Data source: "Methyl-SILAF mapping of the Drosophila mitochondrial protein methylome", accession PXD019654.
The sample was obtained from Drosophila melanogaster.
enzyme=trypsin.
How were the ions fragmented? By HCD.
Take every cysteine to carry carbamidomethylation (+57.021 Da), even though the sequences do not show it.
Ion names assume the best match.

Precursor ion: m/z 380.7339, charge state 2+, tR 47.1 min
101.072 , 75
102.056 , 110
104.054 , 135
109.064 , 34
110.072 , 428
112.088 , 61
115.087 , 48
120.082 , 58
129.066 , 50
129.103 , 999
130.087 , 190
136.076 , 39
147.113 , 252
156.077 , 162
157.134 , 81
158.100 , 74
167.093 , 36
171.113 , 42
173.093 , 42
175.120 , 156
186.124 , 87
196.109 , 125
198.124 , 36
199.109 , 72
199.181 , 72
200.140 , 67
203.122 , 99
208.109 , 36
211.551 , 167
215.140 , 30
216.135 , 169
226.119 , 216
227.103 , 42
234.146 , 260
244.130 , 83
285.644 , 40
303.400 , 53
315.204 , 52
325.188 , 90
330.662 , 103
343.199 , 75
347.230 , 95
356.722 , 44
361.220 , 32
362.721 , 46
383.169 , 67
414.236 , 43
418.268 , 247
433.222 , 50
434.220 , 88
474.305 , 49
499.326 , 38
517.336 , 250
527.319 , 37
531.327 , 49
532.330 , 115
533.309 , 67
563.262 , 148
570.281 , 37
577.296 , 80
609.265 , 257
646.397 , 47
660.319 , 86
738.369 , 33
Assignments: 147.113 (y(1)) | 234.146 (y(2)) | 347.230 (y(3)) | 517.336 (y(5)) | 244.130 (b(2)) | 414.236 (b(4)) | 527.319 (b(5)) | 129.103 (y(1)-H2O) | 130.087 (y(1)-NH3) | 215.140 (y(4)-NH3^2+) | 499.326 (y(5)-H2O) | 226.119 (b(2)-H2O) | 227.103 (b(2)-NH3) | 199.109 (b(4)-NH3^2+) | 216.135 (a(2))
Rank 1: KDAVLSK
Confidence: 80%
Also possible: KDVALSK - 10%
These differ by one swap of neighbours.